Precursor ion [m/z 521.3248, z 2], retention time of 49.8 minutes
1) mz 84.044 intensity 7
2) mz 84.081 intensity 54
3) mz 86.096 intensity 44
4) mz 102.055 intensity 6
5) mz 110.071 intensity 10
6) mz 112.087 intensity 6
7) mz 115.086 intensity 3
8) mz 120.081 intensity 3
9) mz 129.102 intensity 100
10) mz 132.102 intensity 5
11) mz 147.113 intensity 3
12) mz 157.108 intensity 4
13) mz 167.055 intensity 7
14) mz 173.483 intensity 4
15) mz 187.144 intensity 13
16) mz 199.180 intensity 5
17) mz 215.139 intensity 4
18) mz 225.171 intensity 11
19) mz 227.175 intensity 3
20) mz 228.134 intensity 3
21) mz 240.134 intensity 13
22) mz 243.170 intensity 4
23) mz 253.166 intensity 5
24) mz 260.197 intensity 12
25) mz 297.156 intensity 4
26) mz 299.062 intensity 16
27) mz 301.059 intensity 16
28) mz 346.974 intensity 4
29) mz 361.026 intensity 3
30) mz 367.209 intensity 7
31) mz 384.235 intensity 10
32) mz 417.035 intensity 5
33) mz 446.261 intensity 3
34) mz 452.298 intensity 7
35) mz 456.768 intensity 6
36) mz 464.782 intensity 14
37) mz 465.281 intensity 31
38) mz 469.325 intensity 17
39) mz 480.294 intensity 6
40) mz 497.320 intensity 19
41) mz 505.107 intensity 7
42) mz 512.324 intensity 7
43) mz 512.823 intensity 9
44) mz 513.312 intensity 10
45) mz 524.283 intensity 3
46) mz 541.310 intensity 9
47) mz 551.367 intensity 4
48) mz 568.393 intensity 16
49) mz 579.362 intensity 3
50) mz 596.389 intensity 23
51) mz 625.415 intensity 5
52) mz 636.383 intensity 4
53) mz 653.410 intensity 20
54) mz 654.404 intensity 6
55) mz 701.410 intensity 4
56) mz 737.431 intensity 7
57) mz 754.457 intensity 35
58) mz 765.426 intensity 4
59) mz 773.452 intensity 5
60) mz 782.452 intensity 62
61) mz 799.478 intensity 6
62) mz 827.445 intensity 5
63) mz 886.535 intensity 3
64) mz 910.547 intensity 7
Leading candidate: RLNLVGEKL [confident]
Theoretical neutral mass: 1040.6342 Da
Mass error: +0.8 ppm
Matched intensity: 52%
Cleavages seen: 6 of 8
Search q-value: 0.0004
Protein match: Translation machinery-associated protein 16 (TMA16, Q96EY4)
Position in protein: 47-55
Protein's organism: Homo sapiens
Annotated peaks:
1) mz 84.044 intensity 7 immonium E-18
2) mz 84.081 intensity 54 immonium K-17
3) mz 86.096 intensity 44 immonium L/I
4) mz 102.055 intensity 6 immonium E
5) mz 110.071 intensity 10 n/a
6) mz 112.087 intensity 6 immonium R-17
7) mz 115.086 intensity 3 n/a
8) mz 120.081 intensity 3 n/a
9) mz 129.102 intensity 100 n/a
10) mz 132.102 intensity 5 y1
11) mz 147.113 intensity 3 n/a
12) mz 157.108 intensity 4 n/a
13) mz 167.055 intensity 7 n/a
14) mz 173.483 intensity 4 n/a
15) mz 187.144 intensity 13 n/a
16) mz 199.180 intensity 5 n/a
17) mz 215.139 intensity 4 n/a
18) mz 225.171 intensity 11 n/a
19) mz 227.175 intensity 3 n/a
20) mz 228.134 intensity 3 n/a
21) mz 240.134 intensity 13 n/a
22) mz 243.170 intensity 4 y2-17
23) mz 253.166 intensity 5 b2-17
24) mz 260.197 intensity 12 y2
25) mz 297.156 intensity 4 n/a
26) mz 299.062 intensity 16 n/a
27) mz 301.059 intensity 16 n/a
28) mz 346.974 intensity 4 n/a
29) mz 361.026 intensity 3 n/a
30) mz 367.209 intensity 7 b3-17
31) mz 384.235 intensity 10 b3
32) mz 417.035 intensity 5 n/a
33) mz 446.261 intensity 3 y4
34) mz 452.298 intensity 7 n/a
35) mz 456.768 intensity 6 n/a
36) mz 464.782 intensity 14 n/a
37) mz 465.281 intensity 31 n/a
38) mz 469.325 intensity 17 a4
39) mz 480.294 intensity 6 b4-17
40) mz 497.320 intensity 19 b4
41) mz 505.107 intensity 7 n/a
42) mz 512.324 intensity 7 precursor-18^2+
43) mz 512.823 intensity 9 precursor-18^2+ isotope
44) mz 513.312 intensity 10 n/a
45) mz 524.283 intensity 3 n/a
46) mz 541.310 intensity 9 n/a
47) mz 551.367 intensity 4 n/a
48) mz 568.393 intensity 16 a5
49) mz 579.362 intensity 3 b5-17
50) mz 596.389 intensity 23 b5
51) mz 625.415 intensity 5 a6
52) mz 636.383 intensity 4 b6-17
53) mz 653.410 intensity 20 b6
54) mz 654.404 intensity 6 n/a
55) mz 701.410 intensity 4 n/a
56) mz 737.431 intensity 7 n/a
57) mz 754.457 intensity 35 a7
58) mz 765.426 intensity 4 b7-17
59) mz 773.452 intensity 5 n/a
60) mz 782.452 intensity 62 b7
61) mz 799.478 intensity 6 n/a
62) mz 827.445 intensity 5 n/a
63) mz 886.535 intensity 3 n/a
64) mz 910.547 intensity 7 b8

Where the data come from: The sample was obtained from Homo sapiens. The sample: run type: fraction series; strain: SK-N-MC expressing HLA-A*02:01; material: cells; health: Ewing sarcoma; treatment: interferon gamma; dose: 100 IU/mL; time: 24 h; extract: HLA class I peptides (bb7.2 immunoprecipitation); fraction: 10. The experiment did not involve protease digestion of the sample. Acquisition: HCD on Orbitrap Fusion.